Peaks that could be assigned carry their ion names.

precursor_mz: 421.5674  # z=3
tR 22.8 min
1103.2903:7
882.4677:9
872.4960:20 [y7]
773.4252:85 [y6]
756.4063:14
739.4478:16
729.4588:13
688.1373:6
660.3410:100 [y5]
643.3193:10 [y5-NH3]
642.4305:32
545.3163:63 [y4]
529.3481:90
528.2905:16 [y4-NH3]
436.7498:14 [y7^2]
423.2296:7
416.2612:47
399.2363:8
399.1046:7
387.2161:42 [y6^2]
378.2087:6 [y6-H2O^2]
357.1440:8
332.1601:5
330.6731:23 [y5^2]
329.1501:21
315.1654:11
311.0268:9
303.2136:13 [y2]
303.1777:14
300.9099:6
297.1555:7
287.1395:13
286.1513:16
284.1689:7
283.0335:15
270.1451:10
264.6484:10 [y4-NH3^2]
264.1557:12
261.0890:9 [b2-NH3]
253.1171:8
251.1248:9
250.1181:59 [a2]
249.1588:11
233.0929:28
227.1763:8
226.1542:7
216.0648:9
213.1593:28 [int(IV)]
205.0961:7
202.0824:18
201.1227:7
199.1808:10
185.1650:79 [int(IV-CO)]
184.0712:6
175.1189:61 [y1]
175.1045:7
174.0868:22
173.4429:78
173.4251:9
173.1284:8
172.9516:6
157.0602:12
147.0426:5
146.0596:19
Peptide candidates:
  NYIVLDQNKR, 99%
Elemental formula: C55H91N17O17
Monoisotopic mass: 1261.6779 Da
Error: +2.0 ppm
Cleavages seen: 6 of 9
Source protein: Glycine--tRNA ligase beta subunit (glyS, Q182B8)
Position in protein: 211-220
Organism: Clostridioides difficile

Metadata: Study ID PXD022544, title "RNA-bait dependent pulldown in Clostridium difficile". Organism of origin: Clostridioides difficile 630. Sample conditions: strain: 630; material: cell lysate; extract: RNA-bait pull-down eluate (streptavidin beads). Protein digestion was performed with trypsin. Fragmentation: HCD; instrument: Orbitrap Fusion.